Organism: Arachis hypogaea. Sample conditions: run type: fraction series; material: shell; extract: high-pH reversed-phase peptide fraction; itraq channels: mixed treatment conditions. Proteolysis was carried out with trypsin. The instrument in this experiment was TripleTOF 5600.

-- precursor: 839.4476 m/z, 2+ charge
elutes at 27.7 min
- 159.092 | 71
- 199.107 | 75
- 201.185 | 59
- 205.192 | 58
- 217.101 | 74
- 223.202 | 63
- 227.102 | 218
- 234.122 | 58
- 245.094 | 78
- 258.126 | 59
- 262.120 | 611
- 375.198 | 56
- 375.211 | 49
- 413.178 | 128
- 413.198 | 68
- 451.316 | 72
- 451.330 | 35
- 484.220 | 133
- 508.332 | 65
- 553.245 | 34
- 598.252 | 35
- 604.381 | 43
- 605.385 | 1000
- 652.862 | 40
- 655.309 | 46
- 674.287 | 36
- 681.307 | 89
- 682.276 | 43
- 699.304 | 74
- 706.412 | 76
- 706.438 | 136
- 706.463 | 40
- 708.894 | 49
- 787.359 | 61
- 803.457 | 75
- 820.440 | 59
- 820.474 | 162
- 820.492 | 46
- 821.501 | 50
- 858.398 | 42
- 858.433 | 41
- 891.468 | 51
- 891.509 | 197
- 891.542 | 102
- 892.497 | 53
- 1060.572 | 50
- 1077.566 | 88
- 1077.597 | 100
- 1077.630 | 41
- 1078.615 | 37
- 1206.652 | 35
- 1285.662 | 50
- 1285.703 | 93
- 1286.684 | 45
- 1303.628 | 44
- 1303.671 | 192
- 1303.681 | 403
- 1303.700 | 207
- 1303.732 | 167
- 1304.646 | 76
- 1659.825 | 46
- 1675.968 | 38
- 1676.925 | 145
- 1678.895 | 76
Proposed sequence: FNIPEWANTPGK[+304.2054]
Probability: 99%
Not ruled out: none close
Modifications: an iTRAQ 8-plex tag on K12
Elemental formula: C71[13C]7H116N19[15N]O21
Theoretical neutral mass: 1676.8829 Da
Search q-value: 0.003
Precursor neutral mass: 1676.881 Da
Marked peaks: 451.316 = y1; 508.332 = y2; 605.385 = y3; 706.438 = y4; 820.474 = y5; 891.509 = y6; 1077.597 = y7; 1206.652 = y8; 1303.700 = y9; 708.894 = y10++; 262.120 = b2; 375.198 = b3; 858.398 = b7; 803.457 = y5-NH3; 1060.572 = y7-NH3; 1285.703 = y9-H2O; 1286.684 = y9-NH3; 245.094 = b2-NH3; 234.122 = a2; 199.107 = internal TP; 227.102 = internal PE; 413.178 = internal PEW; 484.220 = internal PEWA; 699.304 = internal PEWANT; 159.092 = imm. W